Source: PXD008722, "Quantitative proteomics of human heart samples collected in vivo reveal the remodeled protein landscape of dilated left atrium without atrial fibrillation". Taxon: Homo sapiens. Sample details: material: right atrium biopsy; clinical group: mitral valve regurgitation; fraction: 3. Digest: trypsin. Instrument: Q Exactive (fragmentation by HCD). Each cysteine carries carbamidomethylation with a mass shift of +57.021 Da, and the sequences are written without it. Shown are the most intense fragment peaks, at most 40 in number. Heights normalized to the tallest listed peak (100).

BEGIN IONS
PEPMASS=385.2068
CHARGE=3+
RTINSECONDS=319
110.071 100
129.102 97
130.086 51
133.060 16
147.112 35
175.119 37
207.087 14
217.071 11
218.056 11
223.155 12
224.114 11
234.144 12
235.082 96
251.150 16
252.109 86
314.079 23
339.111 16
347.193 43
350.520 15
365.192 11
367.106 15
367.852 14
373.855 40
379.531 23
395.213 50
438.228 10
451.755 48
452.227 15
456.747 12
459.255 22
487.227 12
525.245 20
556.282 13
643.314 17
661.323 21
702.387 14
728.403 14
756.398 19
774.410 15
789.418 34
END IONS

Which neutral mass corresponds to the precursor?
Mass (neutral) 1152.599 Da, computed as (m/z − 1.00728) × 3.

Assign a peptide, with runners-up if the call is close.
NHLSSRPGASK (high)

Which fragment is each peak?
y1 +K = 147.112 | y2 +S = 234.144 | y5 +PGA = 459.255 | y7 +SR = 702.387 | y8 +S = 789.418 | y8^2+ = 395.213 | y9^2+ +L = 451.755 | y10^3+ +H = 347.193 | b2 +NH = 252.109 | b3 +L = 365.192 | b4 +S = 452.227 | y1-H2O = 129.102 | y1-NH3 = 130.086 | b2-NH3 = 235.082 | a2 = 224.114 | precursor-NH3^3+ = 379.531 | internal HL-CO = 223.155 | internal HL = 251.150 | immonium H = 110.071